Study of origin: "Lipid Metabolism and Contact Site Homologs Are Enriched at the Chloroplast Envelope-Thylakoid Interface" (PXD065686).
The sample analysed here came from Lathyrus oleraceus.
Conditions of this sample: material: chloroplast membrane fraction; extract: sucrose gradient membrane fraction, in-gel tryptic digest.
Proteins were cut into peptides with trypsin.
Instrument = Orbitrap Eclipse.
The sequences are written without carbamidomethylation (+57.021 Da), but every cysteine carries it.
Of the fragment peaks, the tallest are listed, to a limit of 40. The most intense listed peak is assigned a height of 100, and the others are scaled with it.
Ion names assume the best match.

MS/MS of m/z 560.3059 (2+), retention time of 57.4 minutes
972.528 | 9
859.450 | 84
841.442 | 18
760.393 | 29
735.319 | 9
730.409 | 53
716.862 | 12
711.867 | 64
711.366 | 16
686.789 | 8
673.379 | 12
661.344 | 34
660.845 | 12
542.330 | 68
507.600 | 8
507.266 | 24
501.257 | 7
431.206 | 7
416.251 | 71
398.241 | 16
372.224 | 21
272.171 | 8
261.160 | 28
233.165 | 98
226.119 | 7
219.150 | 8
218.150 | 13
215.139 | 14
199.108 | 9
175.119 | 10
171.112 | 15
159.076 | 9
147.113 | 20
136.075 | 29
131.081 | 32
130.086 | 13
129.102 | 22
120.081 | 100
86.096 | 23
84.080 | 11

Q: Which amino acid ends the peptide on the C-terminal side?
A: K = lysine.

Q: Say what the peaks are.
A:
- 147.113: y1
- 218.150: y2
- 416.251: y4
- 730.409: y8
- 859.450: y9
- 972.528: y10
- 261.160: b2
- 129.102: y1-18
- 130.086: y1-17
- 398.241: y4-18
- 841.442: y9-18
- 233.165: a2
- 171.112: PT-28 internal
- 199.108: PT internal
- 84.080: immonium K-17
- 86.096: immonium L/I
- 120.081: immonium F

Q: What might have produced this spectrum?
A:
#1 FLEGGSLPTAK (near certain, 99%)

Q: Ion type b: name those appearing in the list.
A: b2.

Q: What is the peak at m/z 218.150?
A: Peak at m/z 218.150, assigned y2: the last 2 residues (AK), charge 1+.

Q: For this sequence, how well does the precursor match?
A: m/z calculated: 560.3059. Resulting error: +0.1 ppm.

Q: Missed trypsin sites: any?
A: None present.